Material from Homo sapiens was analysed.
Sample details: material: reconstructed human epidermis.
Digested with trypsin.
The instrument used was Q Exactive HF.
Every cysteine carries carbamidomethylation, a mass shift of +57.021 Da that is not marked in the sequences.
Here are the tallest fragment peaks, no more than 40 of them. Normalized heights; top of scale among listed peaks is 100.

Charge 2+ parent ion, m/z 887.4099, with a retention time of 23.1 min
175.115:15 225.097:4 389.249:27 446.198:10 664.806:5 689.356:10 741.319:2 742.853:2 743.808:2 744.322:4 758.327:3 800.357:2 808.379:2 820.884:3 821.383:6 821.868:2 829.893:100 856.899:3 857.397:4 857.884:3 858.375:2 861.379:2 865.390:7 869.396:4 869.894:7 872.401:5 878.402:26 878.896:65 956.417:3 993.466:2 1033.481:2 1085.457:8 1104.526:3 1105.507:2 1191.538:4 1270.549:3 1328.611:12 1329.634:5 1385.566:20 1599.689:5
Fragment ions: y(3) +TIR = 389.25 | y(6) +GQD = 689.36 | y(9) +SQE = 1033.48 | y(10) +A = 1104.53 | y(11) +S = 1191.54 | y(12) +H = 1328.61 | y(12)^2+ = 664.81 | y(13)^2+ +R = 742.85 | y(15)^2+ +SS = 829.89 | b(4) = 446.20 | b(7) +HSA = 741.32 | b(9) +SQ = 956.42 | b(10) +E = 1085.46 | b(12) +GQ = 1270.55 | b(13) +D = 1385.57 | b(14)^2+ +T = 743.81 | b(15) +I = 1599.69 | b(15)^2+ = 800.36 | y(15)-18^2+ = 820.88 | y(15)-17^2+ = 821.38 | precursor-18^2+ = 878.40 | precursor-17^2+ = 878.90 | internal-HS = 225.10
Potential peptides:
* DSSRHSASQEGQDTIR	99%
Calculated mass: 1772.8038 Da; Precursor mass error: +0.8 ppm; Intensity explained: 81%; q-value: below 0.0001; Protein match: Filaggrin (FLG, P20930); Protein's organism: Homo sapiens; Neutral mass: 1772.805 Da